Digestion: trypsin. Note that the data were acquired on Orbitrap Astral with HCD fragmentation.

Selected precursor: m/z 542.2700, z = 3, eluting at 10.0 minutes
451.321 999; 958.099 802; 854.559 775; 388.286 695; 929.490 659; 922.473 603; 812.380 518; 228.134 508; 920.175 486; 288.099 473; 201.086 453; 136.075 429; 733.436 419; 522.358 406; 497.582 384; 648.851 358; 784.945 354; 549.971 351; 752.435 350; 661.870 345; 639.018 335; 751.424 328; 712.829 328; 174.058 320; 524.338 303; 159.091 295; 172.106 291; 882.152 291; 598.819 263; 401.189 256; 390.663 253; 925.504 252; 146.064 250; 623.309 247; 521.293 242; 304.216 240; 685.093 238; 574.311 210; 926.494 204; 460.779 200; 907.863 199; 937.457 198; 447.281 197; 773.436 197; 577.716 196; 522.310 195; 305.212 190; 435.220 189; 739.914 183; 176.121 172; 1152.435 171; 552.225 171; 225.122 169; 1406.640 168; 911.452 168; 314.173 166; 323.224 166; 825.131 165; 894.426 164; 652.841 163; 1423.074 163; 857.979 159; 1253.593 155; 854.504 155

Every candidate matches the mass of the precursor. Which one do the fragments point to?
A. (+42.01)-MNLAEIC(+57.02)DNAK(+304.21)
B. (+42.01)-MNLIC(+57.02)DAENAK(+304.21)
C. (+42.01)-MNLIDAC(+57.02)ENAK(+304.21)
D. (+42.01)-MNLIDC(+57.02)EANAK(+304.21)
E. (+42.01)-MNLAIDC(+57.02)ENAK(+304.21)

(+42.01)-MNLAEIC(+57.02)DNAK(+304.21), option A. Matched b and y ions: 7 for A, 5 for B, 5 for C, 5 for D and 5 for E.

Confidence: 0.99
Labelled peaks: 146.064 [a1], 174.058 [b1], 288.099 [b2], 305.212 [cleaved tag], 401.189 [b3], 451.321 [y1], 522.358 [y2], 751.424 [y4], 894.426 [y5-NH3], 911.452 [y5]